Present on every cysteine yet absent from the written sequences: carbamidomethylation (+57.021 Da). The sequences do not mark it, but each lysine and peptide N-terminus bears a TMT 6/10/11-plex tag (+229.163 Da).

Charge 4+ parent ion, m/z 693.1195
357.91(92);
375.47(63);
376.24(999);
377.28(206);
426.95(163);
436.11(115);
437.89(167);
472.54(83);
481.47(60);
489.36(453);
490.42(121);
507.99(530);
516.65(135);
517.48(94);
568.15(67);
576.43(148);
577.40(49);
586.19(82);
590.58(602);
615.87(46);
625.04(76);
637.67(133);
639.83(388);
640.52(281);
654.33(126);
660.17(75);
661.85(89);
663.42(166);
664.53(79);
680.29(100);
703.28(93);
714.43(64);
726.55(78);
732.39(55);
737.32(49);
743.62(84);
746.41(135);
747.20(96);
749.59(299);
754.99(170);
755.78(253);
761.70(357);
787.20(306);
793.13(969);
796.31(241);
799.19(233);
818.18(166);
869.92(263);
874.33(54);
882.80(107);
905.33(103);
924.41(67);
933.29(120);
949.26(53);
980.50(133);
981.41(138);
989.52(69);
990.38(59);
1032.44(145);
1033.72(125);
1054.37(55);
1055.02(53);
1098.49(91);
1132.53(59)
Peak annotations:
376.24	y1
489.36	y2
639.83	b9++
761.70	b11++
377.28	y1 isotope
818.18	b12++
663.42	y4
576.43	y3
1032.44	b7
746.41	y11++
980.50	b15-H2O++
490.42	y2 isotope
933.29	b14++
905.33	y14++
664.53	y4 isotope
625.04	y9++
714.43	b4
874.33	b5
577.40	y3 isotope
Candidates:
1. QLDQCSAFVNEIETIESSLK [very strong]
Error: +6.5 ppm
Intensity explained: 36%
Bond coverage: 12 of 19
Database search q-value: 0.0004
Organism: Homo sapiens

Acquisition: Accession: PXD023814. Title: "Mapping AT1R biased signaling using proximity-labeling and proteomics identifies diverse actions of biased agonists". This one is from Homo sapiens. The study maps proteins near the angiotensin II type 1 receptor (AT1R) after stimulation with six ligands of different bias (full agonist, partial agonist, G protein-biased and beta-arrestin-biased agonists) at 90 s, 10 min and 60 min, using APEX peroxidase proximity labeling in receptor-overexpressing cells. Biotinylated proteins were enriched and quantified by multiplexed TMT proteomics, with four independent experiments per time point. Digestion of the proteins employed trypsin. Fragmented by CID. Expect fragment mass errors of up to 0.5 m/z.